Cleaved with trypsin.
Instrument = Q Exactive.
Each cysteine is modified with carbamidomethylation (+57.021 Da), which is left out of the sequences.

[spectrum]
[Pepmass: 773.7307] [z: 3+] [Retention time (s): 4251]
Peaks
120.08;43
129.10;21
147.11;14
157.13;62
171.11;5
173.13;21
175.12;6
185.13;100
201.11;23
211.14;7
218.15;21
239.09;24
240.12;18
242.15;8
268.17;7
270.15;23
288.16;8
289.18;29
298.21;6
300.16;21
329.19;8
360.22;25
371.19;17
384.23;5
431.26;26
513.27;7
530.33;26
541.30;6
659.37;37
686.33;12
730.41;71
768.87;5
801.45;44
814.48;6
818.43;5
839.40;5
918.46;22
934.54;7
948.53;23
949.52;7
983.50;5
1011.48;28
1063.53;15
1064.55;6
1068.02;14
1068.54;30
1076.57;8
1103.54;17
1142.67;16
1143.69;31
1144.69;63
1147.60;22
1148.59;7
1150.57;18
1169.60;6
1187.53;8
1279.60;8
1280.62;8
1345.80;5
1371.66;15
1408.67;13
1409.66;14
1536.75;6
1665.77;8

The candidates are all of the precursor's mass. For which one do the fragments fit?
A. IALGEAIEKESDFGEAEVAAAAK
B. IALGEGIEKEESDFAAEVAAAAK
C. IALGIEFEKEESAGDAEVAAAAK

(B)

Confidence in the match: almost certain, 99%
Annotation:
  120.08 immonium F
  129.10 y1-H2O
  147.11 y1
  157.13 a2
  171.11 internal LG
  185.13 b2
  218.15 y2
  242.15 internal ALG
  289.18 y3
  298.21 b3
  300.16 internal LGE
  360.22 y4
  371.19 internal ALGE
  431.26 y5
  530.33 y6
  541.30 b6
  659.37 y7
  686.33 b13(2+)
  730.41 y8
  768.87 y15(2+)
  801.45 y9
  918.46 y18(2+)
  948.53 y10
  1011.48 y20(2+)
  1063.53 y11
  1068.02 y21(2+)
  1103.54 y22(2+)
  1150.57 y12
  1169.60 b11
  1279.60 y13
  1371.66 b13
  1408.67 y14
  1409.66 y14 13C
  1536.75 y15
  1665.77 y16